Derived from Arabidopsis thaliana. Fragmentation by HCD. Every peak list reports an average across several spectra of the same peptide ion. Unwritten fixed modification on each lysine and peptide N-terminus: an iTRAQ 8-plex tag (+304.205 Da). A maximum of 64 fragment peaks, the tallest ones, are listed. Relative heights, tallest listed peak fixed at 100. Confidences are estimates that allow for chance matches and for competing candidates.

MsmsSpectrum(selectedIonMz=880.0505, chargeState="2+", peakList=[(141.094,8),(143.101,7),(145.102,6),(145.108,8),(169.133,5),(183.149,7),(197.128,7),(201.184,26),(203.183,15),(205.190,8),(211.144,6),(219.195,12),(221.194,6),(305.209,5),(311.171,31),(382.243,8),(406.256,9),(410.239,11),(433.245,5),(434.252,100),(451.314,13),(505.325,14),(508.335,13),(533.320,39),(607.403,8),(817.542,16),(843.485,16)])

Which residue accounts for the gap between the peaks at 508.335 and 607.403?
Here the gap is 99.068, a match for valine (V) with its residue mass of 99.068.

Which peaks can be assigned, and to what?
169.133: internal-VP-CO
183.149: internal-PI-CO
197.128: internal-VP
211.144: internal-PI
305.209: cleaved tag
311.171: internal-PVN
406.256: a1
410.239: internal-VPVN
434.252: b1
451.314: y1
505.325: a2
508.335: y2
533.320: b2
607.403: y3
817.542: y5
843.485: b5

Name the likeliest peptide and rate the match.
EVPVNVPIVGK
ID confidence: near certain
Other candidates: none

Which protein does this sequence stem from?
Ferredoxin-dependent glutamate synthase 1, chloroplastic/mitochondrial (GLU1, Q9ZNZ7), residues 214 to 224.

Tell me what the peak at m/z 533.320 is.
The peak at m/z 533.320 belongs to b2, i.e. the first 2 residues (EV), charge 1+.

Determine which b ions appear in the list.
b1, b2 and b5.